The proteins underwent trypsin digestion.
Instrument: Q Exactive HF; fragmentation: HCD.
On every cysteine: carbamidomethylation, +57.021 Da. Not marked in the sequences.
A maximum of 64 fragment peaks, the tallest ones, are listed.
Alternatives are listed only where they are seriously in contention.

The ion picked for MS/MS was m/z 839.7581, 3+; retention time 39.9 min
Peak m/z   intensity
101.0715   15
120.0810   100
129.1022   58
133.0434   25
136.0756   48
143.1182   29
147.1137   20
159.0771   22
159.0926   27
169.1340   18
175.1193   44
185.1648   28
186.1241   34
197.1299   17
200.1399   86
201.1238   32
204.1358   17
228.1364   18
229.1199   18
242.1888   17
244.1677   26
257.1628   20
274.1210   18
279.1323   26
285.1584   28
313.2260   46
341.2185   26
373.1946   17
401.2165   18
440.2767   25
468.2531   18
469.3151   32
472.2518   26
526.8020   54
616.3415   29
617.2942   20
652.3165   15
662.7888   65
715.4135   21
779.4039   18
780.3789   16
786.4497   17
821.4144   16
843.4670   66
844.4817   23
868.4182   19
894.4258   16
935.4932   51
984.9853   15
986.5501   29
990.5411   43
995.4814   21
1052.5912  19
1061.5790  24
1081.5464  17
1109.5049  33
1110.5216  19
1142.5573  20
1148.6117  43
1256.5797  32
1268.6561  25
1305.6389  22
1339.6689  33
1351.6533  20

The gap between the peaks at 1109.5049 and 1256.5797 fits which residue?
The spacing of 147.0748 matches phenylalanine (F), whose residue mass is 147.0684.

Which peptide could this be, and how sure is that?
1. VANILHDDCAFLSAFGAVSKPER | firm

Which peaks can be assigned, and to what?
[(120.0810, "imm F"), (843.4670, "y8"), (175.1193, "y1"), (1148.6117, "y11"), (990.5411, "y9"), (1109.5049, "b10"), (1256.5797, "b11"), (616.3415, "y5"), (143.1182, "a2"), (285.1584, "b3"), (341.2185, "int(NIL)"), (133.0434, "imm C(cam)"), (1061.5790, "y10"), (715.4135, "y6"), (257.1628, "a3"), (1351.6533, "b12-H2O"), (228.1364, "int(GAV)"), (401.2165, "y3"), (786.4497, "y7")]

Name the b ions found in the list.
b3, b10 and b11.

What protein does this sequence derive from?
Endoplasmic reticulum resident protein 44 (ERP44, A0A9L0SY49), residues 190 to 212.

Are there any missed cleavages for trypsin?
There are none.